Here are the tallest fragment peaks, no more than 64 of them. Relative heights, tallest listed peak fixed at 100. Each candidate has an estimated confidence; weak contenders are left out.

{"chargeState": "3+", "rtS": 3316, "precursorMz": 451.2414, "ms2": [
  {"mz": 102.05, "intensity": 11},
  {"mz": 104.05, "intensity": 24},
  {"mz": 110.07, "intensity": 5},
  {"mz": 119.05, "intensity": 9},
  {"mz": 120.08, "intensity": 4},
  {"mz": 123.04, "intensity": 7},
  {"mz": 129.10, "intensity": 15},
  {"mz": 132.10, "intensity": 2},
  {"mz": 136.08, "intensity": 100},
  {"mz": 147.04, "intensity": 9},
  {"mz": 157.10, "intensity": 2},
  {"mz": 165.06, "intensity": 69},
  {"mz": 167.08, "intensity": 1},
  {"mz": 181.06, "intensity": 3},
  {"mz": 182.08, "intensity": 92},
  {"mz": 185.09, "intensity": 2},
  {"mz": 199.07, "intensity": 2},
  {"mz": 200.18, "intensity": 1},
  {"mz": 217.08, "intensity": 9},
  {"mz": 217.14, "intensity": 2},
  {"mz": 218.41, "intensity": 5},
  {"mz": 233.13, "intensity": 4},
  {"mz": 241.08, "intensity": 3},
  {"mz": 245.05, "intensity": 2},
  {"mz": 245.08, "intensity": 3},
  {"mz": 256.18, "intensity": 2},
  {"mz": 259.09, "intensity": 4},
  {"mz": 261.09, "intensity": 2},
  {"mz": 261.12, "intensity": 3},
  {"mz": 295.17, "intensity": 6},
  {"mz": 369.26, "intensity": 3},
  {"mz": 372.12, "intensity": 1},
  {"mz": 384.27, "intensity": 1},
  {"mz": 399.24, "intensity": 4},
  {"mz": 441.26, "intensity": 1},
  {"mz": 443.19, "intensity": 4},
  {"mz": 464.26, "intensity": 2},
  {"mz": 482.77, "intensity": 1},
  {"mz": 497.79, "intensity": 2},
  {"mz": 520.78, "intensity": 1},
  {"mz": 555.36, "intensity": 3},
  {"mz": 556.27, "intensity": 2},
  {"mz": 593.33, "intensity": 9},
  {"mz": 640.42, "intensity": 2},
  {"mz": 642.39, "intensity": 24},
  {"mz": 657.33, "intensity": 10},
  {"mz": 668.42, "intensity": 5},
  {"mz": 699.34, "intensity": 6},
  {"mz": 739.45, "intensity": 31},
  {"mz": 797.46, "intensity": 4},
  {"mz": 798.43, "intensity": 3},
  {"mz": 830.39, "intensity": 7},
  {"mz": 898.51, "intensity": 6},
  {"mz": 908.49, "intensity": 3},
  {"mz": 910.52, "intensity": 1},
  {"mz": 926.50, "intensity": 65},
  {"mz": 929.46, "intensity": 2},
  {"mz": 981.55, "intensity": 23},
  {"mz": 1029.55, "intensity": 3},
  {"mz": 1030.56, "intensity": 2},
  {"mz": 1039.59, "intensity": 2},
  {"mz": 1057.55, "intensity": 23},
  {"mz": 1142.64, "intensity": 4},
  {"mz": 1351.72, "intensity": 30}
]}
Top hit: KVRQGVEEMLY
Certainty: 99%
Also possible: n/a
Chemical formula: C59H98N16O18S
Calculated mass: 1350.6966 Da
Precursor mass error: +4.3 ppm
Share of listed intensity explained: 55%
Protein's organism: Homo sapiens
Order not fixed by the main ion series: K1-R3, Q4-V6
What each peak is:
102.05	immonium E
104.05	immonium M
129.10	internal-GV-CO
136.08	immonium Y
157.10	internal-GV
182.08	y1
200.18	a2
241.08	internal-EE-H2O
256.18	internal-VR
259.09	internal-EE
261.09	internal-EM
295.17	y2
384.27	b3
399.24	b7++
441.26	internal-VRQG
640.42	a6
668.42	b6
797.46	b7
898.51	a8
908.49	b8-H2O
926.50	b8
1029.55	a9
1057.55	b9

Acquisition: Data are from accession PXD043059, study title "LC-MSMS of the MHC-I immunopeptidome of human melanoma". Sample from Homo sapiens. Sample details: extract: MHC class I immunoprecipitated peptides. Enzyme field: none; sample not digested. MS used: orbitrap.